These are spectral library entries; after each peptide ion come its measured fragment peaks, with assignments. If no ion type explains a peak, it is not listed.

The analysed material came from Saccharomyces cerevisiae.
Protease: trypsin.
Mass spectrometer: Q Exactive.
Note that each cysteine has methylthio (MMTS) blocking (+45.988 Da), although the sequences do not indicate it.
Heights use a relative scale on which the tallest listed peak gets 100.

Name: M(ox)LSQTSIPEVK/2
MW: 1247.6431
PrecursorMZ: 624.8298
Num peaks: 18
102.055 9 imm. E
129.102 56 y1-H2O
130.086 18 y1-NH3
147.112 38 y1
183.113 7 int LS-H2O
197.128 9 b2-CH4SO
201.123 30 int LS
227.102 6 int PE
233.131 91 a2
246.180 33 y2
261.127 35 b2
326.169 17 int PEV
348.158 6 b3
472.275 100 y4
585.363 6 y5
773.435 23 y7
901.489 8 y8
988.524 24 y9
How sure: 99%